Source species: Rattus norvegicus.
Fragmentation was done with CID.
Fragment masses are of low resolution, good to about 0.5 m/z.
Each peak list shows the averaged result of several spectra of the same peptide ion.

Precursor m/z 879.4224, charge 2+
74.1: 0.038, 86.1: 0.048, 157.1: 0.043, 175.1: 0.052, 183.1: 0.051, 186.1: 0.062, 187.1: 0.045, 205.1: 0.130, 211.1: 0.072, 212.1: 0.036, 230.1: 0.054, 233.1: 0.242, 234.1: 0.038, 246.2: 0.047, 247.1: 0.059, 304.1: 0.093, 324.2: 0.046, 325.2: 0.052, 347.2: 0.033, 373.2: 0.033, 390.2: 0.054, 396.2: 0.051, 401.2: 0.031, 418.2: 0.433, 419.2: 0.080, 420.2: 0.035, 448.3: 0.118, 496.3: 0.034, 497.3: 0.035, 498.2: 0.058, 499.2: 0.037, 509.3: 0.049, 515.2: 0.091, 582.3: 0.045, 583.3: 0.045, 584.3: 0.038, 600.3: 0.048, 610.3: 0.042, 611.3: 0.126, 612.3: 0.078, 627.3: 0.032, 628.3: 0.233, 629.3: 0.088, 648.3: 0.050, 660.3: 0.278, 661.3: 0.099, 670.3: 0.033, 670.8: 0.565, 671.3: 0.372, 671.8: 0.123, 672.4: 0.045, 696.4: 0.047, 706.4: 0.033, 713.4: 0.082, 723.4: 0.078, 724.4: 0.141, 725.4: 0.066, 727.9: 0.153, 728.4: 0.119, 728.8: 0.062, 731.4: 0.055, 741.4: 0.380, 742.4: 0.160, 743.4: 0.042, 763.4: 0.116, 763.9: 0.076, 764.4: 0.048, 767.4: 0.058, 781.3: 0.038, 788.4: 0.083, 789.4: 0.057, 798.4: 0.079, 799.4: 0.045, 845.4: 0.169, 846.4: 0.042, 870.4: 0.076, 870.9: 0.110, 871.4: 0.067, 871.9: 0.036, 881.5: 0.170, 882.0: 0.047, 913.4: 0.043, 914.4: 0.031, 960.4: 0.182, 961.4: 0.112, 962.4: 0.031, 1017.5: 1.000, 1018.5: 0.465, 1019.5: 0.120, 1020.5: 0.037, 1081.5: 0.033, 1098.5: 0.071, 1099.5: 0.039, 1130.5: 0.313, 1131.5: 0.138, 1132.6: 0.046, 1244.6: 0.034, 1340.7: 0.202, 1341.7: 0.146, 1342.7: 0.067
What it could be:
* Q(pyro)VEEM(ox)ASSVGLLPDQR: 90%
Modified residues: cyclisation to pyroglutamate on Q1 and oxidation on M5
Formula: C73H120N20O28S
Calculated mass: 1756.8302 Da
Intensity explained: 48%
Protein match: E3 ubiquitin-protein ligase RNF135 (Rnf135, Q5M929)
Position in protein: 216-231
Fragment matches: 86.1 Imm-L/I | 157.1 y1-18 | 175.1 y1 | 183.1 a2 | 211.1 b2 | 401.2 y3-17 | 418.2 y3 | 419.2 y3 isotope | 497.3 y4-18 | 498.2 y4-17 | 515.2 y4 | 610.3 y5-18 | 611.3 y5-17 | 628.3 y5 | 629.3 y5 isotope | 670.3 b6-17 | 723.4 y6-18 | 724.4 y6-17 | 725.4 y6-17 isotope | 741.4 y6 | 742.4 y6 isotope | 798.4 y7 | 799.4 y7 isotope | 870.4 precursor-18^2 | 960.4 b9 | 961.4 b9 isotope | 1017.5 b10 | 1018.5 b10 isotope | 1130.5 b11 | 1131.5 b11 isotope | 1340.7 b13 | 1341.7 b13 isotope